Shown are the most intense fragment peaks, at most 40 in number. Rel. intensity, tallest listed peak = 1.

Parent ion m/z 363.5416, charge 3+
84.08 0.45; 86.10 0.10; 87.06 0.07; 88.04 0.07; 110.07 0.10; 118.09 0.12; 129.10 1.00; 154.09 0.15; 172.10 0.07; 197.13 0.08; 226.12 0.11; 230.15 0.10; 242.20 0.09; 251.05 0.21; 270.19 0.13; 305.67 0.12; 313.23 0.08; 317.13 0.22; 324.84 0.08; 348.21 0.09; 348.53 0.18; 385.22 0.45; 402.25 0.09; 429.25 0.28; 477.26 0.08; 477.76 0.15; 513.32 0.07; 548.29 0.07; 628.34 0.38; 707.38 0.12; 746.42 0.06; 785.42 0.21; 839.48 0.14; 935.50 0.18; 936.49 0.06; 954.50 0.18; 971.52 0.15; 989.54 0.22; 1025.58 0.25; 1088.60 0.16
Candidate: RIDKDTKNV (confident)
PTMs: none
Elemental formula: C45H81N15O16
Matched intensity: 42%
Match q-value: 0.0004
Protein's organism: Homo sapiens
Measured neutral mass: 1087.603 Da
Residues whose order the peaks leave open: R1-I2, T6-K7
Fragment matches:
84.08 0.45 (immonium K-NH3); 86.10 0.10 (immonium L/I); 87.06 0.07 (immonium N); 88.04 0.07 (immonium D); 110.07 0.10 (unknown); 118.09 0.12 (y(1)); 129.10 1.00 (unknown); 154.09 0.15 (unknown); 172.10 0.07 (unknown); 197.13 0.08 (unknown); 226.12 0.11 (unknown); 230.15 0.10 (unknown); 242.20 0.09 (a(2)); 251.05 0.21 (unknown); 270.19 0.13 (b(2)); 305.67 0.12 (b(5)-H2O++); 313.23 0.08 (unknown); 317.13 0.22 (unknown); 324.84 0.08 (unknown); 348.21 0.09 (unknown); 348.53 0.18 (unknown); 385.22 0.45 (b(3)); 402.25 0.09 (unknown); 429.25 0.28 (b(7)++); 477.26 0.08 (b(8)-H2O++); 477.76 0.15 (b(8)-NH3++); 513.32 0.07 (b(4)); 548.29 0.07 (unknown); 628.34 0.38 (b(5)); 707.38 0.12 (unknown); 746.42 0.06 (unknown); 785.42 0.21 (unknown); 839.48 0.14 (b(7)-H2O); 935.50 0.18 (unknown); 936.49 0.06 (unknown); 954.50 0.18 (b(8)-NH3); 971.52 0.15 (unknown); 989.54 0.22 (unknown); 1025.58 0.25 (unknown); 1088.60 0.16 (unknown)

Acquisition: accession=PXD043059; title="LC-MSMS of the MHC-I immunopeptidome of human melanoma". Biological source: Homo sapiens. Experimental condition: extract: MHC class I immunoprecipitated peptides. Which protease was used? None; the peptides were measured undigested. For these measurements the instrument was orbitrap.